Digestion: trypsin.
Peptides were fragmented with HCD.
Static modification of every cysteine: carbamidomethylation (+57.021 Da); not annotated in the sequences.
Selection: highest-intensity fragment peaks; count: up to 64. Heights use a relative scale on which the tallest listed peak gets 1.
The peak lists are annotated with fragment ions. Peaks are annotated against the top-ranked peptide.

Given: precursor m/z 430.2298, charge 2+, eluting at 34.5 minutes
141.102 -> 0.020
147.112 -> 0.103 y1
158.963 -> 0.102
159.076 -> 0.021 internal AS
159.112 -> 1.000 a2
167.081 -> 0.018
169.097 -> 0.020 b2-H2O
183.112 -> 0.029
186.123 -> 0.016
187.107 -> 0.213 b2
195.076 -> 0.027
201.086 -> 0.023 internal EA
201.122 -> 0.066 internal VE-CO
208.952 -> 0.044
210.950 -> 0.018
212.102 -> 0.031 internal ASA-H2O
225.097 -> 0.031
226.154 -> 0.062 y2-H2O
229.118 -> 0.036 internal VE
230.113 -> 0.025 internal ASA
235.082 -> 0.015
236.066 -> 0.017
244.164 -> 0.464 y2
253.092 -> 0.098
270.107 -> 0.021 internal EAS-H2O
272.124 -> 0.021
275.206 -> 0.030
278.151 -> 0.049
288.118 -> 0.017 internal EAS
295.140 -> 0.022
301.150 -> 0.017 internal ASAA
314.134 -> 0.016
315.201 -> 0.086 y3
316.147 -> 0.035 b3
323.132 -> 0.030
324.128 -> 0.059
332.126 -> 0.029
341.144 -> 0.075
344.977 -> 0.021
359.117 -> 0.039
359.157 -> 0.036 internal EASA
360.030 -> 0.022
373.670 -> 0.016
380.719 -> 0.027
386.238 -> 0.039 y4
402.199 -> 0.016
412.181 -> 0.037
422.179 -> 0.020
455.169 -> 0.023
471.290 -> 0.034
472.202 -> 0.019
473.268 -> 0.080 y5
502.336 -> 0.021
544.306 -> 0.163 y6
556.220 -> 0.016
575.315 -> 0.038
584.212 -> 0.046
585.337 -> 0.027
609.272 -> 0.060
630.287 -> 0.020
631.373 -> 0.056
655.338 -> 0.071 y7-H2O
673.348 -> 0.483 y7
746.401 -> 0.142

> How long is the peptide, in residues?
9 residues.

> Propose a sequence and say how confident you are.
{"SVEASAAPK": "99%"}
Likely interfering peptide: DHAMEMK/2 at m/z 431.18, with b2 253.092, y2 278.151, b3 324.128, b4 455.169, b5 584.212, y5 609.272